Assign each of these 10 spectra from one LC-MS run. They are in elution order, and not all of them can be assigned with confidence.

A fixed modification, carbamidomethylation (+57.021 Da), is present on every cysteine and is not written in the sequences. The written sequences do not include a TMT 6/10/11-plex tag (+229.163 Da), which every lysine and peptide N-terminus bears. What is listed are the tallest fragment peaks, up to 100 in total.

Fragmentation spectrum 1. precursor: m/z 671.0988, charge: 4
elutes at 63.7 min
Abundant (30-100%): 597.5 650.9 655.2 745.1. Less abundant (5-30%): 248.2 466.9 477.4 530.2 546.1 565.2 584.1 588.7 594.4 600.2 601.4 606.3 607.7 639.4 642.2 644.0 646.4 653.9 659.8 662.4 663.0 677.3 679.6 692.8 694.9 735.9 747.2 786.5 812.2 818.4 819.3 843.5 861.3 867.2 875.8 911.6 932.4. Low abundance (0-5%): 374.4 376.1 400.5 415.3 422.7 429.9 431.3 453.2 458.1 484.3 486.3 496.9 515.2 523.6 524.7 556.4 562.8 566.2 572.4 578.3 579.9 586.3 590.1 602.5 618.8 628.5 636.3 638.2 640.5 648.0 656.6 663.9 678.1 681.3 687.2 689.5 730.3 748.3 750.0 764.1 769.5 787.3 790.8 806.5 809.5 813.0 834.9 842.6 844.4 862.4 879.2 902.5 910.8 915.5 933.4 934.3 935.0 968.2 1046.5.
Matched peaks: nothing assigned
Shortlist: unidentified

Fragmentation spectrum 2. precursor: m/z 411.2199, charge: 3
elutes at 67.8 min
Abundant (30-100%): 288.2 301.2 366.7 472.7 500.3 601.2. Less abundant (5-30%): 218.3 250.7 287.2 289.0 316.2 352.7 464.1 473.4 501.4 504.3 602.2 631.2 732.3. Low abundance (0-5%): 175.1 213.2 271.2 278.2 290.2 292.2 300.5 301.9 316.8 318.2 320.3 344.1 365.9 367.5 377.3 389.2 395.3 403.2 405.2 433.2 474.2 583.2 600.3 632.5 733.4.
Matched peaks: y2 +IR (288.2), y3 +D (403.2), y4 +P (500.3), y4++ (250.7), y5 +M (631.2), y5++ (316.2), b3 +FSH (601.2), b3++ (301.2), b4 +M (732.3), b4++ (366.7), b6++ +PD (472.7), y4 iso1 (501.4), b3 iso1 (602.2), b4 iso1 (733.4)
Shortlist: {"FSHMPDIR": "98%"}

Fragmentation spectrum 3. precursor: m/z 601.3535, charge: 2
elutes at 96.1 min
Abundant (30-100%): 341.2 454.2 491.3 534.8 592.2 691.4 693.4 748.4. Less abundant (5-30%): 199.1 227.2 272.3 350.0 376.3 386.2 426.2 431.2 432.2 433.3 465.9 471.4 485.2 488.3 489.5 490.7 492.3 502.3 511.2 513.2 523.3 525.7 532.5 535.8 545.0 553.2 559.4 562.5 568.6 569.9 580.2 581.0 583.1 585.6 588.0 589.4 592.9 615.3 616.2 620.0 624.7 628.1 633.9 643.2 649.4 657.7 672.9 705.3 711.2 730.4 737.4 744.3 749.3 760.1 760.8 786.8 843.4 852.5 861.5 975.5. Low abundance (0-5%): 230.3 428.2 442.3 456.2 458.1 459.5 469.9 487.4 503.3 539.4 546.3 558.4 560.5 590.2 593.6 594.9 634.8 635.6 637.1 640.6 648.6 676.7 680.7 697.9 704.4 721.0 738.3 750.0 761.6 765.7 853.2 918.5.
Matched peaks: nothing assigned
Shortlist: no reliable match

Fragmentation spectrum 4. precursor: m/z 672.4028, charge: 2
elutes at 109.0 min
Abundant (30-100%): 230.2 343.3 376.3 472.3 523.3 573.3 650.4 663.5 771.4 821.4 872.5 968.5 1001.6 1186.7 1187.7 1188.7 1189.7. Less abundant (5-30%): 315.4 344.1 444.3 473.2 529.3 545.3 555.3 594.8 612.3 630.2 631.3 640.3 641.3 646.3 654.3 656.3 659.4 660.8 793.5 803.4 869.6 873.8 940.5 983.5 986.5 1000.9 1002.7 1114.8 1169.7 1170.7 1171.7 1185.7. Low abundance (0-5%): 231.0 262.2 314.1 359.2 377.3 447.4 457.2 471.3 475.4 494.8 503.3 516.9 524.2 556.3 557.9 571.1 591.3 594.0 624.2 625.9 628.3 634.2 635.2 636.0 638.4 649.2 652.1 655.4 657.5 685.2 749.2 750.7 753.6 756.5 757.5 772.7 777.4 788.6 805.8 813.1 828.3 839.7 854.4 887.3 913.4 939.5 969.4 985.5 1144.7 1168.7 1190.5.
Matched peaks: y1 +K (376.3), y2 +F (523.3), y4 +TF (771.4), y5 +T (872.5), y6 +E (1001.6), b1 +L (343.3), b2 +E (472.3), b3 +T (573.3), b5 +TF (821.4), b6 +F (968.5), y1-NH3 (359.2), y5-H2O (854.4), y6-H2O (983.5), b3-H2O (555.3), b4-H2O (656.3), b5-H2O (803.4), a1 (315.4), a2 (444.3), a3 (545.3), a5 (793.5), a6 (940.5), parent-H2O++ (663.5), y1 iso1 (377.3), b2 iso1 (473.2), y2 iso1 (524.2), b4-H2O iso1 (657.5), b6 iso1 (969.4), y6 iso1 (1002.7)
Shortlist: {"LETTFFK": "70%"}

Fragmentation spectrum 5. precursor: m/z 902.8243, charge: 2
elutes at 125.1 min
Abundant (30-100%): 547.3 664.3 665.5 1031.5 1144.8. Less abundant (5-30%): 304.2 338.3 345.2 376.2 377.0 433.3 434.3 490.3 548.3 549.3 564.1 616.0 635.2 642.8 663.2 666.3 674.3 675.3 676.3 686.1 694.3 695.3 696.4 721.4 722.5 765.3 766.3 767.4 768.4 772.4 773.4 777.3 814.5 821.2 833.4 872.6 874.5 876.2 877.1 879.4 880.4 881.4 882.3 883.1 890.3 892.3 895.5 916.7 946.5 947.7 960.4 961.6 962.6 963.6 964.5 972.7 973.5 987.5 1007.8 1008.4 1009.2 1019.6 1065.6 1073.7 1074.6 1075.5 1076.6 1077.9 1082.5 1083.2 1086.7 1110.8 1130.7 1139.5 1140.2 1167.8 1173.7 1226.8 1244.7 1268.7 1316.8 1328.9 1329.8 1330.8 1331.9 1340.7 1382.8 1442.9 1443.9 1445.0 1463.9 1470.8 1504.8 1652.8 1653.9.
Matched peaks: nothing assigned
Shortlist: unidentified

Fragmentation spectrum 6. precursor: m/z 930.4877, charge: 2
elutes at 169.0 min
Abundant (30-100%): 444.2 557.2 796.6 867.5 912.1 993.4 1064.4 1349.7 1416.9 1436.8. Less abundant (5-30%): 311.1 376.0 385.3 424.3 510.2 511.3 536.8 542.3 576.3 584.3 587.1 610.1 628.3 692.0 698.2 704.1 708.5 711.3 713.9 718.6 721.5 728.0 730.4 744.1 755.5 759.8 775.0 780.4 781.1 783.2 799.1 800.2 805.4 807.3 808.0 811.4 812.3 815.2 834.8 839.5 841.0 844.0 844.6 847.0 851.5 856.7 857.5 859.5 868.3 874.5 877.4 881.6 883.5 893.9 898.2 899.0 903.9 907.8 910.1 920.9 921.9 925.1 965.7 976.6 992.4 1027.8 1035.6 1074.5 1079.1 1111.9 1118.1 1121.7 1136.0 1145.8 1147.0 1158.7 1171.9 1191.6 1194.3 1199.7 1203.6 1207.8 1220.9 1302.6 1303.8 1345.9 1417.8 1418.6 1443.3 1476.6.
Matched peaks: nothing assigned
Shortlist: unknown

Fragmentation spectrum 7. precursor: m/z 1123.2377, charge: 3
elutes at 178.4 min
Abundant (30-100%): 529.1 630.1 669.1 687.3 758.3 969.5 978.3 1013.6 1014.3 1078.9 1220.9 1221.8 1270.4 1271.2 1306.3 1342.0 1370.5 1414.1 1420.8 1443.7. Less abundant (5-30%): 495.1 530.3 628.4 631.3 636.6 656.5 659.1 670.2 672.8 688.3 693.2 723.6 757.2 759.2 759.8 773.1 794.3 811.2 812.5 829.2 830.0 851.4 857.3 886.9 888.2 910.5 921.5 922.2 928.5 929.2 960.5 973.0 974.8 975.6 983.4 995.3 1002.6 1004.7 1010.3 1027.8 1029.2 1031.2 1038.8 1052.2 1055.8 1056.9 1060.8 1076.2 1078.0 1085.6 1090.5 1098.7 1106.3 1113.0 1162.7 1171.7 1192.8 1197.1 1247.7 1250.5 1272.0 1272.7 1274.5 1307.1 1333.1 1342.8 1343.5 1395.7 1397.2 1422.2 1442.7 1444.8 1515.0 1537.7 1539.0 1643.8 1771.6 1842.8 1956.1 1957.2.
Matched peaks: y5 (529.1), y6 +T (630.1), y7 +G (687.3), y8 +A (758.3), y9 +A (829.2), y10 +V (928.5), y24++ (1113.0), b7 (857.3), b12 (1272.7), b13 +A (1343.5), b14 +V (1442.7), b19++ (921.5), b20++ +L (978.3), b21++ +A (1013.6), b22++ +E (1078.0), b24++ +WV (1220.9), b25++ +V (1270.4), y9-H2O (811.2), y14-H2O (1395.7), b3-H2O (495.1), y6 iso1 (631.3), y7 iso1 (688.3), y9 iso1 (830.0)
Shortlist: {"LVASADAGDDGAAVAEGAALAEWVVAAGTPDAAR": "90%"}

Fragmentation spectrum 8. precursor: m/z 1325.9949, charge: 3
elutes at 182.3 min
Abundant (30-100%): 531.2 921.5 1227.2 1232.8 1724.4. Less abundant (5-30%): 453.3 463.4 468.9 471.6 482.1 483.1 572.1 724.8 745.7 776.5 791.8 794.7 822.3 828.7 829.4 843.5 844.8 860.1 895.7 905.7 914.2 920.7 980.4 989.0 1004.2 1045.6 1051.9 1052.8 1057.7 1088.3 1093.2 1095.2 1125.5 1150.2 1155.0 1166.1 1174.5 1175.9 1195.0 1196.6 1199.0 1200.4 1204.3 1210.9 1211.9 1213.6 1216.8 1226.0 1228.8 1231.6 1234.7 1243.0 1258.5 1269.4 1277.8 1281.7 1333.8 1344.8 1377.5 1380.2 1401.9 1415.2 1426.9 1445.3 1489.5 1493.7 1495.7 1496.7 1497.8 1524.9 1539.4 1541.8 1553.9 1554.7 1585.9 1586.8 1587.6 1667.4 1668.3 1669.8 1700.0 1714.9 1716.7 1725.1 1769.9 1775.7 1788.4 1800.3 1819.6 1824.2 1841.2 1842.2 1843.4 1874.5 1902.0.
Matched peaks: y5 (531.2), y8 +QAI (843.5), y10 +MA (1045.6), y11 +E (1174.5), y12 +G (1231.6), y14 +YT (1495.7), y33++ (1716.7), b12 (1585.9), b14 +AL (1769.9), b24++ (1401.9), y12-H2O (1213.6), y14 iso1 (1496.7)
Shortlist: {"QWSTQPELETGVALAYVSAYGYTGEMAQAIAEGVR": "90%"}

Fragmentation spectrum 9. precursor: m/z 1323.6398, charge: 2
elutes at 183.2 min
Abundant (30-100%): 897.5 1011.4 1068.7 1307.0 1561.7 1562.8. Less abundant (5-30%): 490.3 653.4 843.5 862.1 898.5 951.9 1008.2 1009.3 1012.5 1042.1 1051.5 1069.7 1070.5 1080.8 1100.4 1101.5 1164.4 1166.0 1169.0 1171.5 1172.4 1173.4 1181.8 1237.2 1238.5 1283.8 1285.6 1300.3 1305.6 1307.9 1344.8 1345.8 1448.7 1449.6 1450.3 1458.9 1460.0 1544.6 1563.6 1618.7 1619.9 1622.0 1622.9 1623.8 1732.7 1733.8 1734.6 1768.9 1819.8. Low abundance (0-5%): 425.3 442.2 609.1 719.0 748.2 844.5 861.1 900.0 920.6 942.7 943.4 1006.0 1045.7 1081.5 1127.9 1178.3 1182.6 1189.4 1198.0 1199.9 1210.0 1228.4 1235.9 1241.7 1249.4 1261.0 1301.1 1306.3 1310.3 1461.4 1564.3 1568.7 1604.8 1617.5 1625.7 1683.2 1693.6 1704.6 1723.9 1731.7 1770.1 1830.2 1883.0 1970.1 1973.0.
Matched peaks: nothing assigned
Shortlist: no confident match

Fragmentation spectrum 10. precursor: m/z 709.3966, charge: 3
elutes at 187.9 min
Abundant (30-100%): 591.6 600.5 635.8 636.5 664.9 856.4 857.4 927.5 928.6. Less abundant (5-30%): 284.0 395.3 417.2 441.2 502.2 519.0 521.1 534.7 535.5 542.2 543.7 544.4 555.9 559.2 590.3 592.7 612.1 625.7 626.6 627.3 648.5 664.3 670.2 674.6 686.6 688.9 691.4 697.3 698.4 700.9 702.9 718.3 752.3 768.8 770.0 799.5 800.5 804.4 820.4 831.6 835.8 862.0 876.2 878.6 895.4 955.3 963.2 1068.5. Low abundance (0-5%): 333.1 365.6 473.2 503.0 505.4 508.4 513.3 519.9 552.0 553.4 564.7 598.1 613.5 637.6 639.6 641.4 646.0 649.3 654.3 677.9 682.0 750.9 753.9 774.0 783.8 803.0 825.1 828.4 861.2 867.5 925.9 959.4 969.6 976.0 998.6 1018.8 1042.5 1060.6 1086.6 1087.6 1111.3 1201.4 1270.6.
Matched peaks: y4 (502.2), y7 +PLS (799.5), y9 +AG (927.5), y10++ +L (521.1), b4 (670.2), b7 +WET (1086.6), b7++ (543.7), b8++ +L (600.5), b10++ +AG (664.3), b7-H2O (1068.5), b8-H2O++ (591.6), y12++ or b9++ (635.8), b5 or y8 (856.4), y7 iso1 (800.5)
Shortlist: {"DDPIWETLAGPLSTLLR": "40%"}

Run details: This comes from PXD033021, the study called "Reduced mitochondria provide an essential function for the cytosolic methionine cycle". In terms of species, the sample is from Paratrimastix pyriformis. Sample details: material: cells; tmt channels: differential centrifugation subcellular fractions (LOPIT). The proteins had been digested by trypsin. Which instrument and fragmentation? Orbitrap Fusion and CID. MS2 resolution: low (0.5 m/z tolerance).